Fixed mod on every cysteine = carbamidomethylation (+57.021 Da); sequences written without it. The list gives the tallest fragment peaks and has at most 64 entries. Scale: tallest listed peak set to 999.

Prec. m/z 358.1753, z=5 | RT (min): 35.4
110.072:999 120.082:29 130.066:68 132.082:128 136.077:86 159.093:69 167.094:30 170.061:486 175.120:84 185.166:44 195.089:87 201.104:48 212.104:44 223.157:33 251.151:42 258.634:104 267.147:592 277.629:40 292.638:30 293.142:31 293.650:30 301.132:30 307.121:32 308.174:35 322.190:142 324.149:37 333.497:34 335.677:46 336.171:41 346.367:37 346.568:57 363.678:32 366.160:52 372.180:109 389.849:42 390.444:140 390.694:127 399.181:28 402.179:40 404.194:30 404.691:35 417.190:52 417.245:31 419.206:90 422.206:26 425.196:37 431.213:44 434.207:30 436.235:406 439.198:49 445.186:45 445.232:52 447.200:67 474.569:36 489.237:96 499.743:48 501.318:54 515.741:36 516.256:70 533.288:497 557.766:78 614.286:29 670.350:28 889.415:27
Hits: {"[+42.0106]-WHLGHHGSYHPNFR": "99%"}
Chemical formula: C83H107N27O19
Theoretical neutral mass: 1785.8237 Da
Cleavages seen: 9 of 13
Protein: Arylsulfatase G (ARSG, Q96EG1)
Organism: Homo sapiens
Measured neutral mass: 1785.840 Da
Assignments:
- 110.072: imm H
- 120.082: imm F
- 136.077: imm Y
- 159.093: imm W
- 167.094: internal-GH-CO
- 175.120: y1
- 195.089: internal-GH
- 201.104: a1
- 212.104: internal-PN
- 223.157: internal-HL-CO
- 251.151: internal-HL
- 258.634: y4-NH3(2+)
- 267.147: y4(2+)
- 301.132: internal-YH
- 308.174: internal-HLG
- 322.190: y2
- 335.677: y5(2+)
- 366.160: b2
- 372.180: y9(3+)
- 419.206: y3-NH3
- 434.207: b7(2+)
- 436.235: y3
- 445.186: internal-HGSY
- 445.232: internal-HLGH
- 474.569: y12(3+)
- 489.237: y8(2+)
- 516.256: y4-NH3
- 533.288: y4
- 557.766: y9(2+)
- 670.350: y5

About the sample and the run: Sample from Homo sapiens. Cleavage enzyme: trypsin. The method of fragmentation was HCD.